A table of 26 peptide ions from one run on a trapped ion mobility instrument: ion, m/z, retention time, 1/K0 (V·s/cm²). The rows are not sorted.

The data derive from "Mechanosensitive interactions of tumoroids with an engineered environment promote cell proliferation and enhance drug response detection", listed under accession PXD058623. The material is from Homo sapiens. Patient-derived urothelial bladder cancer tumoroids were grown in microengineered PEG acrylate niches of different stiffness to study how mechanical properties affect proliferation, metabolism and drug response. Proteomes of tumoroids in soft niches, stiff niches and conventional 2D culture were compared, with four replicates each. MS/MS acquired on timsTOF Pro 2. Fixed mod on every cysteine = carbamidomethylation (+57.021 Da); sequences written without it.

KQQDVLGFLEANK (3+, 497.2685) RT 31.5 min; 1/K0 = 0.771
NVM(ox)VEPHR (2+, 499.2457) RT 7.0 min; 1/K0 = 0.796
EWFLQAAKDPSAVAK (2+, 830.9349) RT 29.6 min; 1/K0 = 1.062
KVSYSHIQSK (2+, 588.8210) RT 6.1 min; 1/K0 = 0.863
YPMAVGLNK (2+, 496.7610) RT 20.8 min; 1/K0 = 0.818
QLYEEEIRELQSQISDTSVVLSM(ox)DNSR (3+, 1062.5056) RT 40.2 min; 1/K0 = 1.034
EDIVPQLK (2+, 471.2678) RT 23.4 min; 1/K0 = 0.791
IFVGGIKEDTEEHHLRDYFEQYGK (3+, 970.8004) RT 30.0 min; 1/K0 = 1.069
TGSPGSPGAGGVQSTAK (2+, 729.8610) RT 7.8 min; 1/K0 = 0.928
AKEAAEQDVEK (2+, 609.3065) RT 5.3 min; 1/K0 = 0.884
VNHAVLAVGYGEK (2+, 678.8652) RT 16.1 min; 1/K0 = 0.928
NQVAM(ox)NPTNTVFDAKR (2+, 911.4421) RT 16.3 min; 1/K0 = 1.074
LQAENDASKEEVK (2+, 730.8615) RT 7.3 min; 1/K0 = 1.030
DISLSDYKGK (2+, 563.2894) RT 16.0 min; 1/K0 = 0.865
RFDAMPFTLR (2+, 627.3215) RT 31.4 min; 1/K0 = 0.903
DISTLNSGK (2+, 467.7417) RT 11.4 min; 1/K0 = 0.756
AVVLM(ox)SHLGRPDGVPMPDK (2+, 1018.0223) RT 26.7 min; 1/K0 = 1.196
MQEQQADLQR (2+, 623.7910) RT 9.0 min; 1/K0 = 0.890
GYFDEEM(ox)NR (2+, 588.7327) RT 15.3 min; 1/K0 = 0.873
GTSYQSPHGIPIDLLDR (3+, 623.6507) RT 32.2 min; 1/K0 = 0.810
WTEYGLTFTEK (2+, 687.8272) RT 31.6 min; 1/K0 = 0.953
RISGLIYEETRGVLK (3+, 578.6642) RT 28.2 min; 1/K0 = 0.868
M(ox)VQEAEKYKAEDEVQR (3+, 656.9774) RT 8.9 min; 1/K0 = 0.880
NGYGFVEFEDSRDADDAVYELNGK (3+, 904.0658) RT 33.6 min; 1/K0 = 1.079
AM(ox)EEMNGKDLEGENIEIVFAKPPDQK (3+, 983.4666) RT 30.5 min; 1/K0 = 1.120
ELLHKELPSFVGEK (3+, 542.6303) RT 23.6 min; 1/K0 = 0.801